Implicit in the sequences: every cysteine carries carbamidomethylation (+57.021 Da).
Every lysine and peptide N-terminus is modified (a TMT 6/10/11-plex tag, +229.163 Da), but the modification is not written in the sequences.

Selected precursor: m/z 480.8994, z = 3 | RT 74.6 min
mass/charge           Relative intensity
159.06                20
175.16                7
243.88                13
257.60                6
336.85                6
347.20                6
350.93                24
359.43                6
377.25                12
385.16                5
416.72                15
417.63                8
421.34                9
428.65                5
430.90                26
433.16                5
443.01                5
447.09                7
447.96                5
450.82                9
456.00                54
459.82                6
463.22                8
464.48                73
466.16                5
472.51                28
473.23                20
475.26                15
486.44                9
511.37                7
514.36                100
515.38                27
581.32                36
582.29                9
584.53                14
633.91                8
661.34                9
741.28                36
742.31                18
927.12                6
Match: FHWCCFVR
Est. probability: 99%
Modified residues: only the fixed ones; Elemental formula: C64[13C]4H94N17[15N]O13S2; Monoisotopic mass: 1439.6794 Da; Intensity explained: 64%; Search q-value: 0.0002; Species: Homo sapiens; Order not fixed by the main ion series: none
Fragment assignments:
y1 +R	175.16
y3 +FV	421.34
y4 +C	581.32
y5 +C	741.28
y6 2+ +W	464.48
b1 +F	377.25
b2 +H	514.36
b2 2+	257.60
b3 2+ +W	350.93
b4 2+ +C	430.90
b6 2+ +CF	584.53
b7 2+ +V	633.91
prec-H2O 3+	475.26
imm(W)	159.06
b2 M+1	515.38
y4 M+1	582.29
y5 M+1	742.31

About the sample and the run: The origin of the sample is Homo sapiens. Recorded for this sample: run type: fraction series; material: hiPSC-derived pancreatic endocrine cells and adult pancreatic islets (mixed in TMT pool); extract: basic pH reversed-phase peptide fraction. Protease used: trypsin. Acquired on Orbitrap Fusion with CID. Low-resolution MS/MS; allow 0.5 m/z on fragment masses.